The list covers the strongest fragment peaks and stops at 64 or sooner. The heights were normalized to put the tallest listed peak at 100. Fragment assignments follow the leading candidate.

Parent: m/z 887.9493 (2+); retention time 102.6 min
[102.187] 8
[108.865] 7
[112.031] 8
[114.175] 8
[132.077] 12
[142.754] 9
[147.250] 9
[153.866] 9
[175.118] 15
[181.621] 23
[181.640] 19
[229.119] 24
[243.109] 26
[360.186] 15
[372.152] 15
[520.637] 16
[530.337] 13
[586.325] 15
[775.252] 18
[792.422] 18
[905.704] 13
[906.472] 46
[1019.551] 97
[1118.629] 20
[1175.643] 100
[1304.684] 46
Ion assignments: 175.12 = y1 +R, 530.34 = y4 +EIL, 792.42 = y6 +FD, 906.47 = y7 +N, 1019.55 = y8 +L, 1118.63 = y9 +V, 1175.64 = y10 +G, 1304.68 = y11 +E, 229.12 = b2 +VE, 243.11 = int. NQ, 372.15 = int. ENQ
Best hit: VENQEGVLNFDEILR
Confidence: 0.50
Alternative assignments: VENQEGVINFDEILR (confidence 0.50)

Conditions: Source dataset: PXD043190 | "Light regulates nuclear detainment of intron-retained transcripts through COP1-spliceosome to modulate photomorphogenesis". The sample was obtained from Arabidopsis thaliana. Conditions of this sample: genotype: DCS1 overexpression (YFP tag); treatment: immunoprecipitation bait DCS1 (YFP tag). The proteins were cleaved with trypsin. Mass spectrometer: Orbitrap Fusion. Fragmentation method: HCD.